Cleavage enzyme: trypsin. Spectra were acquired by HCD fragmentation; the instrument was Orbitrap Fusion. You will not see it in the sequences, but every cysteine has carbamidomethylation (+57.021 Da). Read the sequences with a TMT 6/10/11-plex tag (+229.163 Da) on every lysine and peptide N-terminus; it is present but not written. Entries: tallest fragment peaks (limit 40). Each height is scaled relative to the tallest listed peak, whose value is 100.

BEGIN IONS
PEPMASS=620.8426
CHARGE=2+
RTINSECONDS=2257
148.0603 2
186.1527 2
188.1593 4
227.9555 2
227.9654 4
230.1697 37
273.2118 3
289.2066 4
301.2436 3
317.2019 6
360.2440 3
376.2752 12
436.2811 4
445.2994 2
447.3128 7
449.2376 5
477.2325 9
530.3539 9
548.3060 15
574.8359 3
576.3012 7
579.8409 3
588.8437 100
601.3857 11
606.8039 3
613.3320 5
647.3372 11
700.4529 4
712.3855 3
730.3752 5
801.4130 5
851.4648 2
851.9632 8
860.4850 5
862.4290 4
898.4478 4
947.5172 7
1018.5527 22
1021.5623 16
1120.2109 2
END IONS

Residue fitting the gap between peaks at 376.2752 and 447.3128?
They sit 71.0376 apart, and that matches alanine (A) (residue mass 71.0371).

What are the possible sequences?
SCVAM(ox)AK
Est. probability: 0.99
Other possibilities: none in contention

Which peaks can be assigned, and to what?
230.1697: intact tag, 289.2066: a1+, 317.2019: b1+, 376.2752: y1+, 447.3128: y2+, 449.2376: a2+, 477.2325: b2+, 548.3060: a3+, 576.3012: b3+, 588.8437: precursor-CH4SO++, 601.3857: y4-CH4SO+, 647.3372: b4+, 700.4529: y5-CH4SO+, 730.3752: b5-CH4SO+, 801.4130: b6-CH4SO+, 860.4850: y6-CH4SO+

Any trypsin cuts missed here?
No missed cleavages.

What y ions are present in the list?
y1 and y2.

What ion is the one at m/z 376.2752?
At m/z 376.2752 the ion is y1+, which denotes the last residue (K), charge 1+.

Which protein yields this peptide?
RE15579p (tyn, Q8MS37), residues 537 to 543; it is shared, with other genes numbering 1.